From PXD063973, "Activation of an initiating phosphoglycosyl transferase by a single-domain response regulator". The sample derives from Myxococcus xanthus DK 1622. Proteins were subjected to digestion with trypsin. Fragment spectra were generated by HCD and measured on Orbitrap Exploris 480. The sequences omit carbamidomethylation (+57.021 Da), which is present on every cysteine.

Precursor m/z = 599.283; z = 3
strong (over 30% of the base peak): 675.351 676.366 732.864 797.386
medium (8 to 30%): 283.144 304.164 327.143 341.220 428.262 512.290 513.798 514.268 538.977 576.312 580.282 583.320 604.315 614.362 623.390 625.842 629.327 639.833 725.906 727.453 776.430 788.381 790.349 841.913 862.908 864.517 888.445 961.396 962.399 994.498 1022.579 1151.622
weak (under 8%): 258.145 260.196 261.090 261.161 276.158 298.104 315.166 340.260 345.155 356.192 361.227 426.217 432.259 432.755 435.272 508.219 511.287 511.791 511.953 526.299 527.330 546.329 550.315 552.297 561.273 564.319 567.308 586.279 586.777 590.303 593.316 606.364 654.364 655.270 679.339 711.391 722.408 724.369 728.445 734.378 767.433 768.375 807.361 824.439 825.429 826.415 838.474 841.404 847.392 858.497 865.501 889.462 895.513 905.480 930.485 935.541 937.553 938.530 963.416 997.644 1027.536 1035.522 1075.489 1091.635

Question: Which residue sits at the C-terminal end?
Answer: R = arginine.

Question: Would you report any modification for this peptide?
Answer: The answer is no.

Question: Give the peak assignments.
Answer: y3 (435.272), y4 (564.319), y5 (679.339), y6 (826.415), y8 (994.498), y10^2 (604.315), y11^2 (639.833), y12^2 (675.351), y13^2 (732.864), y14^2 (797.386), y15^2 (862.908), y14-H2O^2 (788.381)

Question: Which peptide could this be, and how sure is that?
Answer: AMEDAAGRPAFDEFLR, probability 0.90

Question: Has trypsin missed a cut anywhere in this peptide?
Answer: None were missed.

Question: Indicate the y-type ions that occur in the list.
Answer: y3, y4, y5, y6, y8, y10, y11, y12, y13, y14 and y15.

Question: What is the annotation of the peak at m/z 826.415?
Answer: m/z 826.415 is y6: the last 6 residues (FDEFLR), charge 1+.